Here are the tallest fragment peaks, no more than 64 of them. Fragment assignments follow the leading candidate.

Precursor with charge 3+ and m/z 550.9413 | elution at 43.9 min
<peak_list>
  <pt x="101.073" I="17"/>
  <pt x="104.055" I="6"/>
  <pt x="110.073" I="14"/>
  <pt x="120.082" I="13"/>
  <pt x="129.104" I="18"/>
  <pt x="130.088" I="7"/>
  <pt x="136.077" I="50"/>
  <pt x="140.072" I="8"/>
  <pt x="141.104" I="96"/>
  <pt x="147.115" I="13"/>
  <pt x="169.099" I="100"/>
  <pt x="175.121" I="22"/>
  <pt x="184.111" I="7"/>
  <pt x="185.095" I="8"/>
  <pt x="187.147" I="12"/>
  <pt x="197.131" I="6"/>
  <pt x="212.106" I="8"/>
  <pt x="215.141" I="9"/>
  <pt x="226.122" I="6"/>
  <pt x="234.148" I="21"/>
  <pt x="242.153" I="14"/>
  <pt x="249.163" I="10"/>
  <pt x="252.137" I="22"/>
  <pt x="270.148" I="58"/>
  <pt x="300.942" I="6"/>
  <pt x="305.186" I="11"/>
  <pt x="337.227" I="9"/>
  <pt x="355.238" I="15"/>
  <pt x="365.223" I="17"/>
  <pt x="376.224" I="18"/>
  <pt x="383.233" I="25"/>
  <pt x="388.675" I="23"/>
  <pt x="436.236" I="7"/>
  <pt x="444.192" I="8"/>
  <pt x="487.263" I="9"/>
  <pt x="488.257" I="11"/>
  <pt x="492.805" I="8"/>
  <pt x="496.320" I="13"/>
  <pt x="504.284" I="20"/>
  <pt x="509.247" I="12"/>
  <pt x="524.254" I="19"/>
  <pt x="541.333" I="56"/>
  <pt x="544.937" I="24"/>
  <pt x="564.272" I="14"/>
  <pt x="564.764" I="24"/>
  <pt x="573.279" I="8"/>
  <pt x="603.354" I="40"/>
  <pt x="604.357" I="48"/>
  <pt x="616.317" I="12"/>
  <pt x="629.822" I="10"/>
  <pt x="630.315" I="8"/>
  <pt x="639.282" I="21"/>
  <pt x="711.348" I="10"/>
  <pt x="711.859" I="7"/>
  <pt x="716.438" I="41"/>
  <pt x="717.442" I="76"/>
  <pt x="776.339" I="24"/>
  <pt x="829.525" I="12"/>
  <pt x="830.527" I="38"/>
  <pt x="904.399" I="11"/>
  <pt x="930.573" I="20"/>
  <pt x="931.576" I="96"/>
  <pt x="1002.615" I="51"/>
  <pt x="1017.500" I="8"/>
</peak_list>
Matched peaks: y1 +R (175.12), y4 +FSD (524.25), y5 +D (639.28), y6 +H (776.34), y6 2+ (388.68), y7 +Q (904.40), y8 +L (1017.50), y8 2+ (509.25), y9 2+ +Q (573.28), y10 2+ +L (629.82), y11 2+ +Y (711.35), y7-NH3 2+ (444.19), y9-H2O 2+ (564.27), y9-NH3 2+ (564.76), b2-H2O (212.11), b4-H2O (488.26), b5-H2O (616.32), a1 (101.07), prec-H2O 3+ (544.94), internal LQL (355.24), Imm-H (110.07), Imm-F (120.08), Imm-Y (136.08)
Best candidate: QTYLQLQHDFSDR
Posterior probability: 0.99
Calculated mass: 1649.7798 Da
Cleavages seen: 9 of 12
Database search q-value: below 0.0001
Precursor neutral mass: 1649.802 Da
Residues the ladder does not order: Q1-T2, F10-D12

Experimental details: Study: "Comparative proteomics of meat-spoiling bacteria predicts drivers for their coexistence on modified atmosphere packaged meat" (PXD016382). Experimental condition: material: bacterial cells; medium: meat simulation medium; time: exponential growth phase. Digestion enzyme: trypsin. Which instrument and fragmentation? Q Exactive HF-X and HCD.